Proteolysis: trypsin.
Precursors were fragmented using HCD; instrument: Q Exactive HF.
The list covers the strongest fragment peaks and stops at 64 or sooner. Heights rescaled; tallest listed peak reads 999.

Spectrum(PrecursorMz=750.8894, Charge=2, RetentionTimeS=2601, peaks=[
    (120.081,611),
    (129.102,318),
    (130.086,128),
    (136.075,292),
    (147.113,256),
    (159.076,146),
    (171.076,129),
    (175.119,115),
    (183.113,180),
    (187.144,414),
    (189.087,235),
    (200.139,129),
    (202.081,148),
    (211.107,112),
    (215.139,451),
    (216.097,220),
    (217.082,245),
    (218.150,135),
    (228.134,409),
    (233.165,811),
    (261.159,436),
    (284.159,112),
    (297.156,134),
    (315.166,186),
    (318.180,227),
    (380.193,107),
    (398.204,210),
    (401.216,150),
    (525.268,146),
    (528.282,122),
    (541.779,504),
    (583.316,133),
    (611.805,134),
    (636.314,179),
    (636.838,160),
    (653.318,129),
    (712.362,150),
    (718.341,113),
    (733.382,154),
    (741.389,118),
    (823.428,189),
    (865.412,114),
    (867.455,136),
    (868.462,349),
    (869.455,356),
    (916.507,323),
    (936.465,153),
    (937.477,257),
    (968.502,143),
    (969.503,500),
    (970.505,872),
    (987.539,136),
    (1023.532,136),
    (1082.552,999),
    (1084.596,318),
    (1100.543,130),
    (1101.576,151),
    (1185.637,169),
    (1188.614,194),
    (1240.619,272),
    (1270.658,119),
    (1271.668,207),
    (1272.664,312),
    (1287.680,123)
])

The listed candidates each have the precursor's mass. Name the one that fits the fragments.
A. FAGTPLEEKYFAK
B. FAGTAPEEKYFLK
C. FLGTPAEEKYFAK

C, FLGTPAEEKYFAK.

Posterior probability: 99%
Peak identities:
ion	m/z
y1	147.113
y2	218.150
y4	528.282
y9	1082.552
y9++	541.779
y11	1240.619
b2	261.159
b3	318.180
y1-H2O	129.102
y1-NH3	130.086
y2-H2O	200.139
y11-H2O++	611.805
b4-H2O	401.216
a2	233.165
internal PAEEKY	718.341
imm. F	120.081
imm. Y	136.075